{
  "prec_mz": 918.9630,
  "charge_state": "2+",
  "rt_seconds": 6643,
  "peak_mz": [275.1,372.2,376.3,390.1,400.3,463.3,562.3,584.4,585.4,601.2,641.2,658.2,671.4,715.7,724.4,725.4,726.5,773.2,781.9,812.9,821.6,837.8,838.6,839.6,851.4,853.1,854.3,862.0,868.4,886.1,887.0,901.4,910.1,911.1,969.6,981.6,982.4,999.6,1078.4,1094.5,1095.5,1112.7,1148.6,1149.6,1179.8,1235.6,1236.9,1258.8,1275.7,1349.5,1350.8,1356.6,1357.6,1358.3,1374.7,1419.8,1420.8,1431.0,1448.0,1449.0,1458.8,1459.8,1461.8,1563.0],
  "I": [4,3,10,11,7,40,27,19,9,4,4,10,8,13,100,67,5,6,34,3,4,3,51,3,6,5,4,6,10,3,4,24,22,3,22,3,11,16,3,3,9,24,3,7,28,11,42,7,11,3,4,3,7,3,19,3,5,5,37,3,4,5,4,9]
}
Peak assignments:
y1: 376.3
y2: 463.3
y3: 562.3
y5: 838.6
y6: 969.6
y8: 1179.8
y9: 1236.9
y10: 1350.8
y11: 1448.0
y11++: 724.4
y12: 1563.0
y12++: 781.9
y13++: 862.0
b2: 275.1
b3: 390.1
b5: 601.2
b6: 658.2
b8: 868.4
b9: 999.6
b10: 1112.7
b11: 1275.7
b12: 1374.7
b13: 1461.8
y5-NH3: 821.6
y11-H2O++: 715.7
b3-H2O: 372.2
b5-NH3: 584.4
b6-NH3: 641.2
b8-NH3: 851.4
b9-H2O: 981.6
b9-NH3: 982.4
b10-H2O: 1094.5
b10-NH3: 1095.5
b12-H2O: 1356.6
b12-NH3: 1357.6
p-H2O++: 910.1
b5-NH3 isotope: 585.4
y5 isotope: 839.6
y11 isotope: 1449.0
Possible sequences: {"NC(+57.02)DPNGPLMLYVSK(+229.16)": "99%"}
Calculated mass: 1835.9113 Da | Cleavages seen: 12 of 13 | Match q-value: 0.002

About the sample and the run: The biological material was derived from Paratrimastix pyriformis. Conditions of this sample: material: cells; tmt channels: differential centrifugation subcellular fractions (LOPIT). Peptides were generated by digestion with trypsin. Precursors were fragmented using CID; instrument: Orbitrap Fusion. The fragment scans are low resolution (about ±0.5 m/z).